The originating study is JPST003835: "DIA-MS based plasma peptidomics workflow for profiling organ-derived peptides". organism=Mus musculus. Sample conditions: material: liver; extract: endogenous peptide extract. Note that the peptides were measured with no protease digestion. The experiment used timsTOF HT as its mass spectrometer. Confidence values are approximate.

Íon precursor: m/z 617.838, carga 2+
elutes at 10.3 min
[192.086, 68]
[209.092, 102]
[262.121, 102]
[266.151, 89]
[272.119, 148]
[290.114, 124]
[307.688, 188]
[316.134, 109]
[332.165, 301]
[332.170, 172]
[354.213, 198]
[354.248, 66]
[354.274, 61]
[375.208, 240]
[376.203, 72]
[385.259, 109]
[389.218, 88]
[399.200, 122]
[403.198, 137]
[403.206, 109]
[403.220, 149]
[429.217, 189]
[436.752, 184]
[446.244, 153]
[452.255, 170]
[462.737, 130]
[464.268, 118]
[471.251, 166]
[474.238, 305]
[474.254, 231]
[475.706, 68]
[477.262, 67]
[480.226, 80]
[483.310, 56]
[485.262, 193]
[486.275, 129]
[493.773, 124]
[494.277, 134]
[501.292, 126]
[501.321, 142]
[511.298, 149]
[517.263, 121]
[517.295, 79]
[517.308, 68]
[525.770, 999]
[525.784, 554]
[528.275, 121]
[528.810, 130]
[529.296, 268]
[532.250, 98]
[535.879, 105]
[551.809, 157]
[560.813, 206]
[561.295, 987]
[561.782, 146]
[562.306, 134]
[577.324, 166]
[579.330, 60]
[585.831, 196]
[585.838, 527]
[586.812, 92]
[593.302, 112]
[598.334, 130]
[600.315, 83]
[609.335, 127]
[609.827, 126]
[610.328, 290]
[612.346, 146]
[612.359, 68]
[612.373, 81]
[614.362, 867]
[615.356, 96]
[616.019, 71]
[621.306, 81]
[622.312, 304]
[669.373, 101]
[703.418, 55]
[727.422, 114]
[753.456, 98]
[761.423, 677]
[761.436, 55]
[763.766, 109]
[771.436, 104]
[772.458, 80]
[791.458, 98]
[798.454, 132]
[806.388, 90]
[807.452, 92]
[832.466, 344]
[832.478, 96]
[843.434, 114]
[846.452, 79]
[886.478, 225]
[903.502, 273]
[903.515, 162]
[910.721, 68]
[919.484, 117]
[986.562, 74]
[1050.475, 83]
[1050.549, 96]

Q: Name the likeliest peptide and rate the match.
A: LAM[Oxidation]AAFPKKQN
Confidence: very high

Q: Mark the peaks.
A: y5++ (307.688), b3 (332.165), internal PKK (354.248), a4 (375.208), y3 (389.218), b4 (403.198), a5 (446.244), y8++ (452.255), b5 (474.238), y9-CH4SO++ (493.773), y9-CH4SO++ isotope (494.277), internal FPKK (501.321), y9-NH3++ (517.263), y4 (517.308), y9++ (525.770), y10-CH4SO++ (529.296), b10++ (551.809), y10++ (561.295), p-CH4SO++ (585.838), y5 (614.362), b6 (621.306), y6 (761.436), y7 (832.466), b8 (846.452), y8-NH3 (886.478), y8 (903.502), y9 (1050.549)

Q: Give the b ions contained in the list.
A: b3, b4, b5, b6, b8 and b10.